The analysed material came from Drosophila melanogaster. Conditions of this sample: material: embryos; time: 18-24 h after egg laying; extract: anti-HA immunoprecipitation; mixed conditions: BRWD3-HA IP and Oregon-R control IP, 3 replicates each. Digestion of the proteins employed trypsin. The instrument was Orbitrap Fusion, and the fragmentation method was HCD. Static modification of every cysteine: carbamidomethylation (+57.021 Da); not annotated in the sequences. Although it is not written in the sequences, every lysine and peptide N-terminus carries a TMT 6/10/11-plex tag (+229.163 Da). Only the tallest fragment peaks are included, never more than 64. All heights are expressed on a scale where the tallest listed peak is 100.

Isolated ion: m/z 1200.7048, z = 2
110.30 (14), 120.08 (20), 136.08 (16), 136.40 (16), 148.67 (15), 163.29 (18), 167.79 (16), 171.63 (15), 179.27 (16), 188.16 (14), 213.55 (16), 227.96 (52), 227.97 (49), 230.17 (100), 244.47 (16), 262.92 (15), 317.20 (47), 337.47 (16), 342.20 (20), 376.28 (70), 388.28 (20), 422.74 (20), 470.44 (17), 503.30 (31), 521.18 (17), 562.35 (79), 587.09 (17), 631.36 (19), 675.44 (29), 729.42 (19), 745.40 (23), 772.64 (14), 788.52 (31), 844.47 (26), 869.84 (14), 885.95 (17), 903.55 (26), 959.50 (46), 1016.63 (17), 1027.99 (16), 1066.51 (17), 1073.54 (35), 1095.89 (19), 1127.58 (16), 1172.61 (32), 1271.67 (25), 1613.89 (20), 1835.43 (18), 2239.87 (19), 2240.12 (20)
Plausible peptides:
1) SVSQNVDNVVLIDLLWK: 90%
Modified residues: only the fixed ones | Precursor error: +5.0 ppm | Cleavages seen: 15 of 16 | From protein: Nuclear pore complex protein Nup154 (Nup154, Q9V463) | Location: 1046-1062 | Observed mass: 2399.395 Da
Fragment annotation:
110.30 14 none
120.08 20 none
136.08 16 none
136.40 16 none
148.67 15 none
163.29 18 none
167.79 16 none
171.63 15 none
179.27 16 none
188.16 14 none
213.55 16 none
227.96 52 none
227.97 49 none
230.17 100 cleaved tag
244.47 16 none
262.92 15 none
317.20 47 b1
337.47 16 none
342.20 20 internal LID
376.28 70 y1
388.28 20 a2
422.74 20 none
470.44 17 none
503.30 31 b3
521.18 17 none
562.35 79 y2
587.09 17 none
631.36 19 b4
675.44 29 y3
729.42 19 none
745.40 23 b5
772.64 14 none
788.52 31 y4
844.47 26 b6
869.84 14 none
885.95 17 none
903.55 26 y5
959.50 46 b7
1016.63 17 y6
1027.99 16 none
1066.51 17 none
1073.54 35 b8
1095.89 19 none
1127.58 16 none
1172.61 32 b9
1271.67 25 b10
1613.89 20 none
1835.43 18 none
2239.87 19 none
2240.12 20 none